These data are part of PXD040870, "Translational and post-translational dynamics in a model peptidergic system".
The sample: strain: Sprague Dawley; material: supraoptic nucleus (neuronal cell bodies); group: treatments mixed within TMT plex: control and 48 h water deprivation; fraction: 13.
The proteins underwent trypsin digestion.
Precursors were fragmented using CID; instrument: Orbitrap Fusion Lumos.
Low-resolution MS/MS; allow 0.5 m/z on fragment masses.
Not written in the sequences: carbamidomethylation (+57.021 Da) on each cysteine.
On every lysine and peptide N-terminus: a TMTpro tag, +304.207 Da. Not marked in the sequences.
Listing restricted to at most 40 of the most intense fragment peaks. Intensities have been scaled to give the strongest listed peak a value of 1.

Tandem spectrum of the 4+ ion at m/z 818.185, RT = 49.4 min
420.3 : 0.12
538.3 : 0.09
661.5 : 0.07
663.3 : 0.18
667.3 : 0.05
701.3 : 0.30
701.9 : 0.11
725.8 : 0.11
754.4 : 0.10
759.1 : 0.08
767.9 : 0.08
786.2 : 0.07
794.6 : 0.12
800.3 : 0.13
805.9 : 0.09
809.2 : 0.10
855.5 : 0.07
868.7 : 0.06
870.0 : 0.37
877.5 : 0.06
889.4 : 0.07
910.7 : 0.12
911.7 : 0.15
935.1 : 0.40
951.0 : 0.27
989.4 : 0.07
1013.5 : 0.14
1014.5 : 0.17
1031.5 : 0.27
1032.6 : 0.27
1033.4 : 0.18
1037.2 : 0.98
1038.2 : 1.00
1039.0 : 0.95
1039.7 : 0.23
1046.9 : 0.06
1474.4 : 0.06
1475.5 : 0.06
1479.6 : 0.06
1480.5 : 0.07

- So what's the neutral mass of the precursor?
  Neutral mass = 4 × (m/z − 1.00728) = 3268.711 Da.

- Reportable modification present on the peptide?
  None to report.

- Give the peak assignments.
  - b(1)+, 420.3
- y(2)+, 538.3
- b(6)++, 661.5
- b(3)+, 663.3
- y(3)+, 667.3
- y(7)++, 701.3
- b(7)++, 725.8
- y(4)+, 754.4
- y(8)++, 759.1
- b(12)+++, 767.9
- y(13)+++, 794.6
- b(13)+++, 805.9
- y(5)+, 855.5
- y(15)+++, 870.0
- b(10)++, 877.5
- b(5)+, 889.4
- y(11)++, 910.7
- b(16)+++, 911.7
- b(11)++, 935.1
- y(17)+++, 951.0

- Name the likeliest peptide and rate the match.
  DNEPEKESSEDKNTSESK (confidence 0.99)

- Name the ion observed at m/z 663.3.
  Identity of m/z 663.3: b(3)+ - the first 3 residues (DNE), charge 1+.

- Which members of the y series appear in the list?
  y2, y3, y4, y5, y7, y8, y11, y13, y15 and y17.

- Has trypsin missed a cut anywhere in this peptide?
  Missed after K6 and K12; count 2.

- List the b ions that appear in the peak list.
  b1, b3, b5, b6, b7, b10, b11, b12, b13 and b16.